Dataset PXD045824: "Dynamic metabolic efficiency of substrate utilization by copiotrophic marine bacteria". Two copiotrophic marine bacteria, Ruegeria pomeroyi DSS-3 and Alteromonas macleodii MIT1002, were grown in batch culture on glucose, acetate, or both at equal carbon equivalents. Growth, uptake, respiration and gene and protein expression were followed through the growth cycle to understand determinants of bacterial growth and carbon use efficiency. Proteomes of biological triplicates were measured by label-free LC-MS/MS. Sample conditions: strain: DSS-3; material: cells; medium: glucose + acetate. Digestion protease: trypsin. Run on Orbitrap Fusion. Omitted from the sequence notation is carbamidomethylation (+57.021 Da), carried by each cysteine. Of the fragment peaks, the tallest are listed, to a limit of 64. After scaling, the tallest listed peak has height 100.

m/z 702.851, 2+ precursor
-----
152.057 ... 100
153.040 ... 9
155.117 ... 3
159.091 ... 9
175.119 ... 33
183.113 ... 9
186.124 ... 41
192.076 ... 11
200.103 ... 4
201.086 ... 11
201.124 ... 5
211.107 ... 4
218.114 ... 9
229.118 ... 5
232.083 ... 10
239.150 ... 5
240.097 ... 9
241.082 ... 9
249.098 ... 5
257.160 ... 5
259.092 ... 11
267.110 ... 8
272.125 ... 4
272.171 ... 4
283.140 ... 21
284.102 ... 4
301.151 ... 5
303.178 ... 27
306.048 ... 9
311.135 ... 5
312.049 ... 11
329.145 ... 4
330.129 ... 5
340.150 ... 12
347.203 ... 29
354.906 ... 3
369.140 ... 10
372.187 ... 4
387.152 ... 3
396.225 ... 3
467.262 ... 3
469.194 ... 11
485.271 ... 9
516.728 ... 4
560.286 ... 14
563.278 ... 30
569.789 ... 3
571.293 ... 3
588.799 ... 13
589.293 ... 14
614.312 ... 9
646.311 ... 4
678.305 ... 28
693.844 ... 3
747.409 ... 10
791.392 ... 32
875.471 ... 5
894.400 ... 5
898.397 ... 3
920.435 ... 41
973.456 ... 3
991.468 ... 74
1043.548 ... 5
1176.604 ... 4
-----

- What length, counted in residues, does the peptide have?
  It contains 13 residues.

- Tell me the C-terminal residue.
  R, arginine.

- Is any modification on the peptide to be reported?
  No modifications to list.

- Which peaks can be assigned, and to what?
  175.119 y1; 347.203 y3; 563.278 y5; 678.305 y6; 791.392 y7; 920.435 y8; 991.468 y9; 560.286 y10^2; 588.799 y11^2; 646.311 y12^2; 229.118 b2; 485.271 b5; 614.312 b6; 973.456 y9-H2O; 211.107 b2-H2O; 396.225 b4-H2O; 467.262 b5-H2O; 201.124 a2; 693.844 prec-H2O^2; 186.124 int. GK; 201.086 int. AE; 257.160 int. GKA; 301.151 int. DGK; 372.187 int. DGKA

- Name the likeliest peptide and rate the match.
  LDGKAEIDTDTAR
Est. probability: 99%

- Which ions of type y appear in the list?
  y1, y3, y5, y6, y7, y8, y9, y10, y11 and y12.

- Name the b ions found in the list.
  b2, b5 and b6.

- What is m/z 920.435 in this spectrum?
  The peak at m/z 920.435 is assigned to y8, which represents the last 8 residues (EIDTDTAR), charge 1+.

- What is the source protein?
  UPF0262 protein SPOA0072 (SPOA0072, Q5LLF5, Ruegeria pomeroyi), residues 136 to 148.